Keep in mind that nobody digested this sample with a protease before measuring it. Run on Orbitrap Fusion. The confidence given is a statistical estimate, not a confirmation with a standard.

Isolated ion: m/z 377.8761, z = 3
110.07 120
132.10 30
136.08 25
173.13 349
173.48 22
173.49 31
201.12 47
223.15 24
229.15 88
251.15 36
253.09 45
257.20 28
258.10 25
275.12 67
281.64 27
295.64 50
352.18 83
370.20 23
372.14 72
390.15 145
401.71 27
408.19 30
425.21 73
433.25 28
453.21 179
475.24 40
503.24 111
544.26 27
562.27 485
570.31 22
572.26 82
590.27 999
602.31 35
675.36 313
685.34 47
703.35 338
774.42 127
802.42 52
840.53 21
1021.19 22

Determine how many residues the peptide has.
Its length is 10 residues.

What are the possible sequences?
SLDHHIVTPL 0.99

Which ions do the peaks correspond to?
590.27: b5 | 562.27: a5 | 173.13: a2 | 703.35: b6 | 675.36: a6 | 453.21: b4 | 390.15: int DHH | 774.42: a7 | 110.07: immonium H | 503.24: int LDHH | 229.15: y2 | 352.18: b6²⁺ | 572.26: b5-H2O | 425.21: a4 | 275.12: int HH | 802.42: b7 | 295.64: b5²⁺ | 201.12: b2 | 685.34: b6-H2O | 253.09: int DH | 251.15: int HI | 132.10: y1 | 401.71: b7²⁺ | 223.15: int HI-CO

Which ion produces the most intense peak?
For m/z 590.27, the assignment is b5: the first 5 residues (SLDHH), charge 1+.